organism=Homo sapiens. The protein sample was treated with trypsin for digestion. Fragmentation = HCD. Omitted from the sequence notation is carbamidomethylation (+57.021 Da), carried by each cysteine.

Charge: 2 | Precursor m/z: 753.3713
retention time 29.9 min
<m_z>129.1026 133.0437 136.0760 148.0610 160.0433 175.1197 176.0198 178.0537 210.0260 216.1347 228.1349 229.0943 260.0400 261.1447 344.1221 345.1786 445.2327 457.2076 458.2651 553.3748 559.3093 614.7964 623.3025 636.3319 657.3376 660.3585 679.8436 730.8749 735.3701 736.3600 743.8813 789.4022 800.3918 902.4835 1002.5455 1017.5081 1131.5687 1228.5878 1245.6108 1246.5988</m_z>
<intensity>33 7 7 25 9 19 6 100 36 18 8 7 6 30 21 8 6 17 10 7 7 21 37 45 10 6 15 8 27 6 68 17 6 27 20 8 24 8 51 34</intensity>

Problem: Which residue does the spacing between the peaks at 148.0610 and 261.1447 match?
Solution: Delta = 113.0837; match: leucine or isoleucine (L/I) (residue mass 113.0841).

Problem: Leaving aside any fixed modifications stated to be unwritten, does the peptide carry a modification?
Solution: No modification to report.

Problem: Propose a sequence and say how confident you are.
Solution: SKELTTEIDNNIE (99%)

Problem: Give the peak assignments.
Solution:
1245.6108 b11
623.3025 b11 2+
261.1447 y2
902.4835 b8
148.0610 y1
1131.5687 b10
614.7964 b11-NH3 2+
344.1221 internal-DNN
216.1347 b2
789.4022 b7
457.2076 internal-IDNN
679.8436 b12 2+
458.2651 b4
1228.5878 b11-NH3
345.1786 b3
1017.5081 b9
559.3093 b5
660.3585 b6
445.2327 internal-ELTT

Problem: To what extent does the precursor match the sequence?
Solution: Theoretical m/z = 753.3701, thus error = +1.6 ppm.

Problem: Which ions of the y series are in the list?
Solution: y1 and y2.